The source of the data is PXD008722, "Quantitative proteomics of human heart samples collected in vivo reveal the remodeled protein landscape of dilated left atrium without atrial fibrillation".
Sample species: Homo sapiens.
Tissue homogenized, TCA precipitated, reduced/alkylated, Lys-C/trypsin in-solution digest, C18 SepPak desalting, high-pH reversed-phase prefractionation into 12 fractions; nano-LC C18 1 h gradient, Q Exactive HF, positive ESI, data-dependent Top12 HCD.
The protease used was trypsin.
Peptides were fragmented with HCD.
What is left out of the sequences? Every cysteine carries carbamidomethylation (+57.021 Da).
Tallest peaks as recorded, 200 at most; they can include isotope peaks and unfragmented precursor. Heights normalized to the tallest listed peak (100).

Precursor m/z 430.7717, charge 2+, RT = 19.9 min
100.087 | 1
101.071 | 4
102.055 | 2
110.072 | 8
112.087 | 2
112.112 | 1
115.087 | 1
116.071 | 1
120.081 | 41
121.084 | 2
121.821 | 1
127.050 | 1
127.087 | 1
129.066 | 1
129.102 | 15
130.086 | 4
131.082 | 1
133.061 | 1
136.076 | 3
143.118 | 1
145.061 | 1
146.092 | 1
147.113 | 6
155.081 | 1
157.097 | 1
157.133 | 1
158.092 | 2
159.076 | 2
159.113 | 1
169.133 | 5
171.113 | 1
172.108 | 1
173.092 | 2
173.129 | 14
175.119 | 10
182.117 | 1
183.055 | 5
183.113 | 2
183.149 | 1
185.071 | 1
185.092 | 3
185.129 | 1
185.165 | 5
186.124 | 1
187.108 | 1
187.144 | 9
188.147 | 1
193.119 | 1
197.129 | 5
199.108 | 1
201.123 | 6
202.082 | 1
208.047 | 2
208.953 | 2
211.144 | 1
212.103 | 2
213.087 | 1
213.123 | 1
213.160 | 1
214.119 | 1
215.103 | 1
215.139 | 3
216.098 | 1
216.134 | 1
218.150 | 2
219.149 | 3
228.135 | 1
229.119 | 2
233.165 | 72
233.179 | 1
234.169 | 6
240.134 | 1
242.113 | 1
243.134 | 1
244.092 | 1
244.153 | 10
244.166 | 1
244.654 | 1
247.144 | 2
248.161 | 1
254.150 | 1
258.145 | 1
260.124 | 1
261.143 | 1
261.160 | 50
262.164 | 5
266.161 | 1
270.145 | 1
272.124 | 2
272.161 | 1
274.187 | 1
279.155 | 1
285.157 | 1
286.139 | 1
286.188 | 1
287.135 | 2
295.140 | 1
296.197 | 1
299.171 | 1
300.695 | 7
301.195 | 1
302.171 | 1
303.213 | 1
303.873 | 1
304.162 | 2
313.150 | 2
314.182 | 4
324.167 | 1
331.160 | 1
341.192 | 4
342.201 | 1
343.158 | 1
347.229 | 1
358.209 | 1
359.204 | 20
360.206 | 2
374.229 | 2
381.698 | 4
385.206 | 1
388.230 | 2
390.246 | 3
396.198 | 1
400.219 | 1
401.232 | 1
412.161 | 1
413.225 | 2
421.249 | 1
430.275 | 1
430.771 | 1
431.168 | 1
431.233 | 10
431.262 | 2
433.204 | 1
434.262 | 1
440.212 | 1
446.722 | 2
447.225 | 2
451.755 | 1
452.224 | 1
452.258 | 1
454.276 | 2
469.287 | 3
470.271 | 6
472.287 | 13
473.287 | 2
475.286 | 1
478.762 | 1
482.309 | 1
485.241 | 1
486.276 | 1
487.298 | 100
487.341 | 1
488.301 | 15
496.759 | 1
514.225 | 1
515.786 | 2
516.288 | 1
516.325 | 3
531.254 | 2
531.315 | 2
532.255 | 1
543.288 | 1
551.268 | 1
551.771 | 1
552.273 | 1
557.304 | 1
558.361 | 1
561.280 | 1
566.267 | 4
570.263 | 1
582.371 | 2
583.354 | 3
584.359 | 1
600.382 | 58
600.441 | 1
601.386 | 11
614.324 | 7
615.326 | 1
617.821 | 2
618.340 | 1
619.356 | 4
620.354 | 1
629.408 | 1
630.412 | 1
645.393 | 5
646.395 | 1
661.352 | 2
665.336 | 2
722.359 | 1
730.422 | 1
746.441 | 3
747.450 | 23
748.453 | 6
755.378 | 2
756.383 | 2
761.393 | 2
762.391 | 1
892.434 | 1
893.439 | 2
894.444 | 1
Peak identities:
m/z 147.113: y1 +K
m/z 244.166: y2 +P
m/z 487.298: y4 +RS
m/z 244.153: y4++
m/z 600.382: y5 +I
m/z 300.695: y5++
m/z 747.450: y6 +F
m/z 374.229: y6++
m/z 261.160: b2 +IF
m/z 129.102: y1-H2O
m/z 130.086: y1-NH3
m/z 469.287: y4-H2O
m/z 470.271: y4-NH3
m/z 582.371: y5-H2O
m/z 583.354: y5-NH3
m/z 730.422: y6-NH3
m/z 233.165: a2
m/z 430.771: precursor++
m/z 157.097: internal SP-CO
m/z 185.092: internal SP
m/z 341.192: internal RSP
m/z 454.276: internal IRSP
m/z 112.087: imm(R-NH3)
m/z 120.081: imm(F)
m/z 121.084: imm(F) 13C
m/z 234.169: a2 13C
m/z 244.654: y4++ 13C
m/z 262.164: b2 13C
m/z 301.195: y5++ 13C
m/z 488.301: y4 13C
m/z 584.359: y5-NH3 13C
m/z 601.386: y5 13C
m/z 748.453: y6 13C
Suggested sequence: IFIRSPK
Reliability: 0.65
Close rivals: something unlisted, 0.35
Measured neutral mass: 859.529 Da
Likely co-fragmented peptide: VLGDVIEVHGKHEER (4+), giving y1 175.119, b2 213.160, y2 304.162, b4 385.206, y3 433.204, y4 570.263, y6 755.378, y7 892.434